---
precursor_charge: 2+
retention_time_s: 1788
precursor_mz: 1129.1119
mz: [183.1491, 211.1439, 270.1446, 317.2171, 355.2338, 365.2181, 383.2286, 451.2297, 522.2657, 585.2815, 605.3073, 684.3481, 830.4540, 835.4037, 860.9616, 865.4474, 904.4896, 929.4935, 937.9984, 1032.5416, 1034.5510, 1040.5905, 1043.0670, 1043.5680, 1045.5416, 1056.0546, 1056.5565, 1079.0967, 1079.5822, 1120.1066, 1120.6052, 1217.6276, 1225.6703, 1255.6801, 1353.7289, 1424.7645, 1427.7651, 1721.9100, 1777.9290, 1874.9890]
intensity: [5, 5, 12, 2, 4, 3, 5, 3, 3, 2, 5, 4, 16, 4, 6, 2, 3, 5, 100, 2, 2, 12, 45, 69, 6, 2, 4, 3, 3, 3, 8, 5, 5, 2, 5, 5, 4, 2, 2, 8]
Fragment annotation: 183.1491: internal PL-CO, 211.1439: internal PL, 270.1446: b_3, 317.2171: y_3, 355.2338: a_4, 365.2181: b_4-H2O, 383.2286: b_4, 451.2297: internal PGPAQ, 522.2657: internal PGPAQA, 585.2815: internal PKGC[Carbamidomethyl]AA, 605.3073: y_6, 830.4540: y_8, 860.9616: y_18++, 904.4896: b_10, 929.4935: y_20-NH3++, 937.9984: y_20++, 1032.5416: b_12, 1034.5510: y_22-NH3++, 1040.5905: y_10, 1043.0670: y_22++, 1043.5680: y_22++ 13C, 1056.0546: b_23++, 1056.5565: b_23++ 13C, 1120.1066: precursor-H2O++, 1120.6052: precursor-NH3++, 1217.6276: b_14, 1225.6703: y_12, 1353.7289: y_14, 1424.7645: y_15, 1427.7651: b_16, 1777.9290: y_19, 1874.9890: y_20
Candidate: TAPLPGPAQAGAGQPLPKGC[Carbamidomethyl]AAVK, 0.99
Modified residues: carbamidomethylation on C20
Elemental formula: C99H165N29O29S
Monoisotopic mass: 2256.2049 Da
Precursor mass error: +1.9 ppm
Explained intensity: 93%
Bond coverage: 13 of 23
Order taken from the database: T1-A2, P7-Q9, G11-A12, G13-Q14, P15-L16, P17-K18, G19-A21, A22-V23

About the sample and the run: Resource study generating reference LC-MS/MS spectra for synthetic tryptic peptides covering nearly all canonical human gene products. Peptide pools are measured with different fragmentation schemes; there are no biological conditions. Sample details: run type: standard. Acquired with HCD fragmentation. The sample consists of synthetic peptides.